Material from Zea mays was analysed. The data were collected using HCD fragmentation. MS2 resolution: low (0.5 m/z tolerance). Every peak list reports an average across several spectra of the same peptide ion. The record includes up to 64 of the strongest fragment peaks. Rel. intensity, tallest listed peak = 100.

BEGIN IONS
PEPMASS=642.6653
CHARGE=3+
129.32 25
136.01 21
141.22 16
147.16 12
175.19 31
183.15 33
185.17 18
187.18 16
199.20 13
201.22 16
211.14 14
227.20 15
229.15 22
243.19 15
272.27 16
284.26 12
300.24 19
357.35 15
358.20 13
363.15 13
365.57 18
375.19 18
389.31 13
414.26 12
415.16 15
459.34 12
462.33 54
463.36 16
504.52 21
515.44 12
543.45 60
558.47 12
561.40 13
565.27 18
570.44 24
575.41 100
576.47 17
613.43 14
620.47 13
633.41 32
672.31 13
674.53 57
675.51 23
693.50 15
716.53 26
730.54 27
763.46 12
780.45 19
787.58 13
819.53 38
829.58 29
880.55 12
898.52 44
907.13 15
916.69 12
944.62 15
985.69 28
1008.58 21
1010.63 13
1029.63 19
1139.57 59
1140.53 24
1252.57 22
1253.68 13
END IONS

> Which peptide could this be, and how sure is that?
1) LGEDEHVTEEIVLSSLR 99%

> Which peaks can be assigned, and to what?
175.19 is y1, 375.19 is y3, 462.33 is y4, 575.41 is y5, 674.53 is y6, 787.58 is y7, 916.69 is y8, 907.13 is y16(2+), 300.24 is b3, 415.16 is b4, 780.45 is b7, 1010.63 is b9, 1139.57 is b10, 570.44 is b10(2+), 1252.57 is b11, 561.40 is b10-H2O(2+), 272.27 is a3, 463.36 is y4 isotope, 576.47 is y5 isotope, 675.51 is y6 isotope, 1140.53 is b10 isotope, 1253.68 is b11 isotope

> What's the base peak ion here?
What appears at m/z 575.41 is y5, namely the last 5 residues (LSSLR), charge 1+.

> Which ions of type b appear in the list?
b3, b4, b7, b9, b10 and b11.

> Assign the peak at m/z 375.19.
At m/z 375.19: y3, corresponding to the last 3 residues (SLR), charge 1+.

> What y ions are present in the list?
y1, y3, y4, y5, y6, y7, y8 and y16.